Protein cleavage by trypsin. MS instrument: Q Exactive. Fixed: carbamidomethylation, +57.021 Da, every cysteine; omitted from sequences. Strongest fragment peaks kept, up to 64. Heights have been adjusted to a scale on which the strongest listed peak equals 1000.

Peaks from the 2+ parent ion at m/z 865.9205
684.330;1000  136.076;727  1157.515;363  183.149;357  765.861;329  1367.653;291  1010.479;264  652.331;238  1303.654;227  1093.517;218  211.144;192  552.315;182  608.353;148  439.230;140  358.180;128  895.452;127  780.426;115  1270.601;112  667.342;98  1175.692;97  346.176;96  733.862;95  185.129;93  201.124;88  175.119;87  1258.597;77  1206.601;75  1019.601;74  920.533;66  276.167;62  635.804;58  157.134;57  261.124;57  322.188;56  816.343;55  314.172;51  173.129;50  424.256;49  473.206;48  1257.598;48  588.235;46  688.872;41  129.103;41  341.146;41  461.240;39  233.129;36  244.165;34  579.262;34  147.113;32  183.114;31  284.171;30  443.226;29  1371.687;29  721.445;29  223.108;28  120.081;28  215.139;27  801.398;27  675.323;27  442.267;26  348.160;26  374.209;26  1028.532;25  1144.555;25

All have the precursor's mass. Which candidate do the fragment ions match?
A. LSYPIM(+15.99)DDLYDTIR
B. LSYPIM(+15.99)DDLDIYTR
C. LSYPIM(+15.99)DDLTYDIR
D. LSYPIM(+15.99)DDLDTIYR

LSYPIM(+15.99)DDLDIYTR, labeled B.

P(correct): 0.99
Identified fragments: Y immonium 136.076, a2 173.129, y1 175.119, b2-H2O 183.114, PI-CO internal 183.149, b2 201.124, PI internal 211.144, YP-CO internal 233.129, YP internal 261.124, y2 276.167, b3-H2O 346.176, SYP internal 348.160, PIM(+15.99) internal 358.180, YPI internal 374.209, y3 439.230, b4-H2O 443.226, b4 461.240, PIM(+15.99)D internal 473.206, y4 552.315, y9^2 579.262, PIM(+15.99)DD internal 588.235, y10^2 635.804, y11-CH4SO^2 652.331, y5 667.342, y11-H2O^2 675.323, y11^2 684.330, y12-CH4SO^2 733.862, y12^2 765.861, y6 780.426, y7 895.452, y8 1010.479, y9-CH4SO 1093.517, y9 1157.515, y10-CH4SO 1206.601, y10 1270.601, y11-CH4SO 1303.654, y11 1367.653